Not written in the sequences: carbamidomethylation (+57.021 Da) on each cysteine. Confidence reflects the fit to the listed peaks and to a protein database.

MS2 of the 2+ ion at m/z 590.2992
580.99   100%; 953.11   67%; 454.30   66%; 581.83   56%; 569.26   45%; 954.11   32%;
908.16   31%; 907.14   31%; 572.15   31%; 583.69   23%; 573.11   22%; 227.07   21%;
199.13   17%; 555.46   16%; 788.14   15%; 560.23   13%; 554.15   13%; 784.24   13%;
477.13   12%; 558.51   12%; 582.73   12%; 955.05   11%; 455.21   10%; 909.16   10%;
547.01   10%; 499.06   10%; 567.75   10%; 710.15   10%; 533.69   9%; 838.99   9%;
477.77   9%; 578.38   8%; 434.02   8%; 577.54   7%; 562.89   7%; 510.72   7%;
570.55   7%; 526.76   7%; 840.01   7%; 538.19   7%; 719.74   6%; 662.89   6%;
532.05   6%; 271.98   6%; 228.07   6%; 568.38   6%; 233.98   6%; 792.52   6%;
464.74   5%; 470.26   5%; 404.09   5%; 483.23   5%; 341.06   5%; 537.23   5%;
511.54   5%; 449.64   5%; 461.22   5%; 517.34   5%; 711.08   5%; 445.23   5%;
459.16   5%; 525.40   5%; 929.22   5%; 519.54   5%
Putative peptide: ILNEEFEASK - very strong, 99%
Mods: none
Monoisotopic mass: 1178.5819 Da
Explained intensity: 22%
Residues whose order the peaks leave open: E5-F6, E7-A8, S9-K10
Fragment annotation: 953.11 (y8+), 954.11 (y8+ iso1), 227.07 (b2+), 199.13 (a2+), 477.13 (y8++), 710.15 (y6+), 533.69 (y9++), 838.99 (y7+), 434.02 (y4+), 233.98 (y2+), 341.06 (b3+), 711.08 (y6+ iso1), 929.22 (b8-NH3+)

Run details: For digestion, trypsin was used. Fragmentation technique: CID. Fragment m/z values are accurate only to about 0.5.